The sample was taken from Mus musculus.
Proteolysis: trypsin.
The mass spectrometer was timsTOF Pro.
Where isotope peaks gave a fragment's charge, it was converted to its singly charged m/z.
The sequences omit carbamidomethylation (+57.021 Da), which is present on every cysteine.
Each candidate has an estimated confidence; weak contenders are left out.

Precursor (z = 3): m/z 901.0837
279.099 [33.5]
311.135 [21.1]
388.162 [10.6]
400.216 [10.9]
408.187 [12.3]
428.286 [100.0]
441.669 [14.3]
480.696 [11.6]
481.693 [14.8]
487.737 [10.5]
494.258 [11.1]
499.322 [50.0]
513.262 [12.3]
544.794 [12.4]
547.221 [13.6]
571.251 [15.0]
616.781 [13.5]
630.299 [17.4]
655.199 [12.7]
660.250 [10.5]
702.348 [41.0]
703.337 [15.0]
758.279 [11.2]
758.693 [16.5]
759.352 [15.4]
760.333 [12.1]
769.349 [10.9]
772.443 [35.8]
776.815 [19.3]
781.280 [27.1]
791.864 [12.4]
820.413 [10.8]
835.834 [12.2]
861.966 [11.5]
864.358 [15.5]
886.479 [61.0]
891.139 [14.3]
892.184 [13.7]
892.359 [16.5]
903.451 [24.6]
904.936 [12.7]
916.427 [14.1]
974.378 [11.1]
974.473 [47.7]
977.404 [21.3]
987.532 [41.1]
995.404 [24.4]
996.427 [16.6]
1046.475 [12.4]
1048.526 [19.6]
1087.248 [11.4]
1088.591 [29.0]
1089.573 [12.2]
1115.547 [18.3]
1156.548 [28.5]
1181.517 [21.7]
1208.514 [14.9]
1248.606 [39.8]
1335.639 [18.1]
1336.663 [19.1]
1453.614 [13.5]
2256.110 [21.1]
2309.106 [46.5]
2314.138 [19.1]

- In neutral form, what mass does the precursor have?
  Evaluating 3 × (m/z − 1.00728) gives 2700.229 Da.

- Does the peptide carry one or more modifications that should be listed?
  Yes, namely oxidation on M7.

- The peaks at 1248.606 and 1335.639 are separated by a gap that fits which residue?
  The observed gap, 87.033, agrees with the residue mass of serine (S), 87.032.

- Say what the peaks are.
  y4 (428.286), y5 +A (499.322), y7 +CL (772.443), y8 +N (886.479), y9 +T (987.532), y9²⁺ (494.258), y10 +T (1088.591), y10²⁺ (544.794), y11 +C (1248.606), y12 +S (1335.639), y22 (2309.106), b2 +DY (279.099), b5 +NPG (547.221), b7 +SM(+15.99) (781.280), b9 +TI (995.404), b11 +VS (1181.517), b14 +NAS (1453.614), b9-H2O (977.404), int(NCL) (388.162)

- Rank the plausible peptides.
  1. DYNPGSM(+15.99)TIVSNASCTTNCLAPLAK, probability 98%